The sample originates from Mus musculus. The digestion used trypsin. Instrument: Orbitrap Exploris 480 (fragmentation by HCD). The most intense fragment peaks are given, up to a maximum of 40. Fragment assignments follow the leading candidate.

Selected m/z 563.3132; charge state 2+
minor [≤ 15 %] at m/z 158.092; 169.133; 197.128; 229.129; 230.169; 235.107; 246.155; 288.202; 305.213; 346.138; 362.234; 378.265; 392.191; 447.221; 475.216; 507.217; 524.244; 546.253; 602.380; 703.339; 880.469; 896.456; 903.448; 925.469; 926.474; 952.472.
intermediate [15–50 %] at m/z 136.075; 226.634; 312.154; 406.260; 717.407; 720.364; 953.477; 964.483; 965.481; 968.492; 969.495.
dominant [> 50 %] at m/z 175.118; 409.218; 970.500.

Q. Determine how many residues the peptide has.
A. Residue count: 7.

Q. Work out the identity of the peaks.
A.
175.118: y1
246.155: y2
409.218: y3
524.244: y4
720.364: y6
406.260: b1
602.380: b3
717.407: b4
880.469: b5
158.092: y1-NH3
229.129: y2-NH3
392.191: y3-NH3
507.217: y4-NH3
703.339: y6-NH3
378.265: a1
169.133: internal PV-CO
197.128: internal PV
235.107: internal YA
312.154: internal PVD
475.216: internal PVDY
546.253: internal PVDYA
136.075: Imm-Y
305.213: whole tag

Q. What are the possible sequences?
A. [TMTpro]-TPVDYAR
Estimated confidence: 0.99
Next best: n/a

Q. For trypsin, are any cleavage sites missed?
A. None.

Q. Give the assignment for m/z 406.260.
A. The identity of the m/z 406.260 peak is b1: the first residue (T), charge 1+.